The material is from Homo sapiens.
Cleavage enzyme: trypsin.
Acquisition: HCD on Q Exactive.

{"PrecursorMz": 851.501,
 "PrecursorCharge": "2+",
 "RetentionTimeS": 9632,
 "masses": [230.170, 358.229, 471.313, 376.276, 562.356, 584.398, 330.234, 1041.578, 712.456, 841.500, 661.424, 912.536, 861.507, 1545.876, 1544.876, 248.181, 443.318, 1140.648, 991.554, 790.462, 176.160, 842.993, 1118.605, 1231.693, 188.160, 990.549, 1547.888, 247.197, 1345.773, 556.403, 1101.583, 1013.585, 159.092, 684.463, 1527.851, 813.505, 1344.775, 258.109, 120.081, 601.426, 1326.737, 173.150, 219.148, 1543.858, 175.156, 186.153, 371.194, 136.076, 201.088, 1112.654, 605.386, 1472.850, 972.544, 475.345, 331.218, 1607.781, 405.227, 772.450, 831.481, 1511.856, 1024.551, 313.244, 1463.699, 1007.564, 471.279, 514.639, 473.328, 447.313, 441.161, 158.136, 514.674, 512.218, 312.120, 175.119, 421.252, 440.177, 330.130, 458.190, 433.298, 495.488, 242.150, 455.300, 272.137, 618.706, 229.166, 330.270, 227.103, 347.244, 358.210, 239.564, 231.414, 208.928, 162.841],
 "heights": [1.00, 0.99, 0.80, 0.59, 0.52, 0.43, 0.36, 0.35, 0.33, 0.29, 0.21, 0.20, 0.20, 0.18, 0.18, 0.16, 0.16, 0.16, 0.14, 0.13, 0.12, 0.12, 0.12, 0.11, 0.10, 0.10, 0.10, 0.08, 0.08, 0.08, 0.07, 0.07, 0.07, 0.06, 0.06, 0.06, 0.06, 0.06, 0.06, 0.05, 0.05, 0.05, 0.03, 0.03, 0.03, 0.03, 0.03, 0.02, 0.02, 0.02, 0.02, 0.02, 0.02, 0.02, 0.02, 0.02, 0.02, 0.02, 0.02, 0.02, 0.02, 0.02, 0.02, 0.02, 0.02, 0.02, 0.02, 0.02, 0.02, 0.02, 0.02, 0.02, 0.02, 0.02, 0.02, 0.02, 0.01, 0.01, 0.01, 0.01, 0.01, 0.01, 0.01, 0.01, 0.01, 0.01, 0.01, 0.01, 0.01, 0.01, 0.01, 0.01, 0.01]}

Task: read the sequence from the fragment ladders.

Precursor at m/z 851.501 and 2+, hence neutral mass 1700.987 Da.

Take water plus a proton (19.018) as the start and read the y series from the C-terminus:
y1 376.276: +357.258 = K(+229.16)
y2 562.356: +186.080 = W
y3 661.424: +99.068 = V
y4 790.462: +129.038 = E
y5 861.507: +71.045 = A
y6 990.549: +129.042 = E
y7 1118.605: +128.056 = Q
y8 1231.693: +113.088 = L/I
y9 1344.775: +113.082 = L/I
Subtracting the last y ion from MH+: 357.22 = Q with the terminal +229.16

Starting from a proton (1.007), the b series reads from the N-terminus:
b1 358.229: +357.222 = Q with the terminal +229.16
b2 471.313: +113.084 = L/I
b3 584.398: +113.085 = L/I
b4 712.456: +128.058 = Q
b5 841.500: +129.044 = E
b6 912.536: +71.036 = A
b7 1041.578: +129.042 = E
b8 1140.648: +99.070 = V
b9 1326.737: +186.089 = W
Delta mass, final b ion to full peptide (MH+ minus water): 357.25 = K(+229.16)

Spectrum assigned to [TMT6plex]-QLLQEAEVWK[TMT6plex] (calc. 1700.987 Da). The masses do not tell L from I, so that choice is not read from the ladders.

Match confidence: very strong, 99%
Labelled peaks:
y1: 376.276
y2: 562.356
y3: 661.424
y4: 790.462
y5: 861.507
y6: 990.549
y7: 1118.605
y8: 1231.693
y9: 1344.775
b1: 358.229
b2: 471.313
b3: 584.398
b4: 712.456
b5: 841.500
b6: 912.536
b7: 1041.578
b8: 1140.648
b9: 1326.737
y4-H2O: 772.450
y6-H2O: 972.544
y7-NH3: 1101.583
b7-NH3: 1024.551
a1: 330.234
a2: 443.318
a3: 556.403
a4: 684.463
a5: 813.505
a7: 1013.585
a8: 1112.654
precursor-NH3²⁺: 842.993
int. EA: 201.088
int. LQ: 242.150
int. QE: 258.109
int. EAE-H2O: 312.120
int. EAE: 330.130
int. LQE: 371.194
int. QEAE: 458.190
Imm-W: 159.092
tag ion: 230.170
y9 13C: 1345.773